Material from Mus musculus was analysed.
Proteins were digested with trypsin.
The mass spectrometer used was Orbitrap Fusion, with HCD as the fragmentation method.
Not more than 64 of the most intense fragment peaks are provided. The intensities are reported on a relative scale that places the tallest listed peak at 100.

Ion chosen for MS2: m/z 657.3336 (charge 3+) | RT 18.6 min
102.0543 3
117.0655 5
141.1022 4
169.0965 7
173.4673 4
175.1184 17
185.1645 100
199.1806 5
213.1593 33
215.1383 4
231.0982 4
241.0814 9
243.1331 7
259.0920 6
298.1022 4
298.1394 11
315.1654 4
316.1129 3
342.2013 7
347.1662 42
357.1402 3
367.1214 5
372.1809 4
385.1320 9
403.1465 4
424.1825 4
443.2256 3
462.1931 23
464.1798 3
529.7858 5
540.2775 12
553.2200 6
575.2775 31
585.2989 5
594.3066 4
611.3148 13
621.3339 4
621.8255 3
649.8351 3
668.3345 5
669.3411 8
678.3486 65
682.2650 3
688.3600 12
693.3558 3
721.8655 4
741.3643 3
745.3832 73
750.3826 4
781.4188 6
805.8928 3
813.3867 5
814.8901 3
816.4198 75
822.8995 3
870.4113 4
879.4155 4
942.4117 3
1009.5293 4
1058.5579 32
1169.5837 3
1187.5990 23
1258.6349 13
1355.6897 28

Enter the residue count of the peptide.
18 residues long.

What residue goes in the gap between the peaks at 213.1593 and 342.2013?
Observed 129.0420, residue mass 129.0426, matched to glutamate (E).

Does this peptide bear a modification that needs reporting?
Yes. Modification entry: a diglycine remnant of ubiquitin on K10.

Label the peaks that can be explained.
y1 (175.1184), y3 (347.1662), y4 (462.1931), y5 (575.2775), y6 (688.3600), y7 (745.3832), y8 (816.4198), y9 (1058.5579), y9++ (529.7858), y10 (1187.5990), y10++ (594.3066), y11 (1258.6349), y12 (1355.6897), y12++ (678.3486), y13++ (721.8655), y15++ (814.8901), y16++ (879.4155), b2 (213.1593), b3 (342.2013), y10-H2O (1169.5837), y10-H2O++ (585.2989), y12-H2O++ (669.3411), y14-H2O++ (741.3643), y15-H2O++ (805.8928), y16-H2O++ (870.4113), a2 (185.1645), internal-PA-CO (141.1022), internal-PA (169.0965), internal-IE-CO (215.1383), internal-EE-CO (231.0982), internal-EE-H2O (241.0814), internal-IE (243.1331), internal-EE (259.0920), internal-EEG-H2O (298.1022), internal-PAE (298.1394), internal-EEG (316.1129), internal-EEGS (403.1465), internal-AEK[+114.0429] (443.2256), internal-PAEK[+114.0429] (540.2775), internal-PAEK[+114.0429]A (611.3148), internal-PAEK[+114.0429]AG (668.3345), imm(E) (102.0543)

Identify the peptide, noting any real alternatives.
VIEEGSPAEK[+114.0429]AGLLDGDR
Probability correct: 0.99

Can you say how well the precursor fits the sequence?
The calculated m/z comes out at 657.3324, for an error of +1.9 ppm.

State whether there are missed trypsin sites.
There are none.